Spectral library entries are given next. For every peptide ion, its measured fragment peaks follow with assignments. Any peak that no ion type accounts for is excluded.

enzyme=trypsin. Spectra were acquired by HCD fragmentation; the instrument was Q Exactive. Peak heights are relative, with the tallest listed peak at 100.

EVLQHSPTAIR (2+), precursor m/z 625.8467
616.842   100 "parent-H2O²⁺"
781.431   96 "y7"
644.372   76 "y6"
511.790   53 "y9²⁺"
229.118   51 "b2"
557.340   50 "y5"
175.119   44 "y1"
201.123   43 "a2"
391.220   42 "y7²⁺"
909.490   33 "y8"
101.071   23 "Imm-Q"
110.072   21 "Imm-H"
446.243   21 "y8-H2O²⁺"
242.149   19 "internal LQ"
561.329   18 "y10²⁺"
288.203   16 "y2"
Estimated confidence: high

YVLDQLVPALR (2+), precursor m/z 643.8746
235.144   100 "a2"
456.293   78 "y4"
263.138   63 "b2"
136.076   63 "Imm-Y"
1024.615   49 "y9"
911.530   44 "y8"
555.361   35 "y5"
668.444   30 "y6"
796.503   27 "y7"
175.119   22 "y1"
357.176   19 "internal LDQ"
201.123   17 "internal LD-CO"
619.305   15 "b5"
157.133   12 "internal AL-CO"
185.128   10 "internal AL"
244.092   10 "internal DQ"
101.071   9 "Imm-Q"
229.118   8 "internal LD"
242.150   7 "internal QL"
779.480   7 "y7-NH3"
470.259   6 "internal LDQL"
439.269   6 "y4-NH3"
732.391   6 "b6"
Estimated confidence: high

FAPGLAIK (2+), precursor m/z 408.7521
120.081   100 "Imm-F"
299.700   83 "y6²⁺"
191.118   64 "a2"
598.392   42 "y6"
86.097   30 "Imm-L/I"
339.203   30 "internal APGL"
219.113   24 "b2"
70.066   23 "Imm-P"
147.113   19 "y1"
129.102   13 "y1-H2O"
501.340   12 "y5"
452.288   10 "internal PGLAI"
130.086   9 "y1-NH3"
260.197   9 "y2"
268.165   8 "internal PGL"
84.081   7 "Imm-K-NH3"
155.082   7 "internal PG"
331.233   5 "y3"
444.316   3 "y4"
669.431   3 "y7"
Estimated confidence: high